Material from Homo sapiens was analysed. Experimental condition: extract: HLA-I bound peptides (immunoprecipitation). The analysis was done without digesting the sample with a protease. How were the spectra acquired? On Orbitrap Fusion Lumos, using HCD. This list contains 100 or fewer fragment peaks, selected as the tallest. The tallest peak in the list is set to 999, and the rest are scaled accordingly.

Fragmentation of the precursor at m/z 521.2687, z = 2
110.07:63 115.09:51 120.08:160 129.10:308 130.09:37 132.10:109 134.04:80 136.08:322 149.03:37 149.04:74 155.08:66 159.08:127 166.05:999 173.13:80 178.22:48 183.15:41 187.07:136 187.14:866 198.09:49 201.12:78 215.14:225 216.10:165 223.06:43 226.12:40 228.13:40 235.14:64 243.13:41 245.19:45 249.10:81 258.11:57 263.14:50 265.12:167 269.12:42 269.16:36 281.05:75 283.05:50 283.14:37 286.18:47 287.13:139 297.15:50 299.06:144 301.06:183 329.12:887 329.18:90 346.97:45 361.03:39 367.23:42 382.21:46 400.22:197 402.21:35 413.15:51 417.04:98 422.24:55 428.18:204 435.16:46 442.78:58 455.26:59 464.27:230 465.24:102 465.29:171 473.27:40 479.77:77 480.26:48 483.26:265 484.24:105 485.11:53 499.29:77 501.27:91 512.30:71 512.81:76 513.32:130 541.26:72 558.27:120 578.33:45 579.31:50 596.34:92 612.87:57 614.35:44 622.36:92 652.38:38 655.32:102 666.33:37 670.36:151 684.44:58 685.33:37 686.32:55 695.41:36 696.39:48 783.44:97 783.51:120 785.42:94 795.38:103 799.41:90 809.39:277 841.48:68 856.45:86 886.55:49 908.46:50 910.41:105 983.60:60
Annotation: 166.05 (y1), 329.12 (y2), 428.18 (y3), 541.26 (y4), 215.14 (b2), 329.18 (b3), 501.27 (b5), 614.35 (b6), 265.12 (y2-CH4SO), 809.39 (y7-H2O), 483.26 (b5-H2O), 484.24 (b5-NH3), 596.34 (b6-H2O), 695.41 (b7-H2O), 696.39 (b7-NH3), 187.14 (a2), 473.27 (a5), 198.09 (internal NT-H2O), 216.10 (internal NT), 228.13 (internal IN), 235.14 (internal VY-CO), 263.14 (internal VY), 269.12 (internal NTA-H2O), 286.18 (internal TAI), 287.13 (internal NTA), 400.22 (internal INTA), 136.08 (imm. Y)
ID: TINTAIVYM[Oxidation] (very strong, 98%)
Calculated monoisotopic mass: 1040.5212 Da | Share of listed intensity explained: 49% | Bond coverage: 6 of 8 | Neutral mass: 1040.523 Da